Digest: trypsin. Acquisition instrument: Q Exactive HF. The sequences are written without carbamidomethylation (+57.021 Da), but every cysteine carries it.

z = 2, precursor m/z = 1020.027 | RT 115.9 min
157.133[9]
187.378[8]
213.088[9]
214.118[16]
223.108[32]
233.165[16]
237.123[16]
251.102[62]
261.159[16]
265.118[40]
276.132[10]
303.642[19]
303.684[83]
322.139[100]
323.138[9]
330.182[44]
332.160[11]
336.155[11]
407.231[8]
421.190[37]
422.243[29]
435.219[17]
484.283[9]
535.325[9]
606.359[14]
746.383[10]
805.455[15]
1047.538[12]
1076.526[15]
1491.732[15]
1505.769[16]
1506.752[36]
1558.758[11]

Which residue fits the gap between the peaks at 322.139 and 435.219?
The spacing comes out at 113.080. That corresponds to leucine or isoleucine (L/I), residue mass 113.084.

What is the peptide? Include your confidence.
SYAILEDSLNQAQAIFQK [near certain]

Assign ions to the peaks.
m/z 322.14: b3
m/z 251.10: b2
m/z 223.11: a2
m/z 422.24: y3
m/z 435.22: b4
m/z 261.16: int. IF
m/z 233.17: int. IF-CO
m/z 805.46: y7
m/z 1491.73: y13
m/z 606.36: y5
m/z 1047.54: y9
m/z 276.13: int. FQ
m/z 746.38: y13²⁺
m/z 535.33: y4
m/z 407.23: a4

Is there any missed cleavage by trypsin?
None were missed.

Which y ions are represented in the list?
y3, y4, y5, y7, y9 and y13.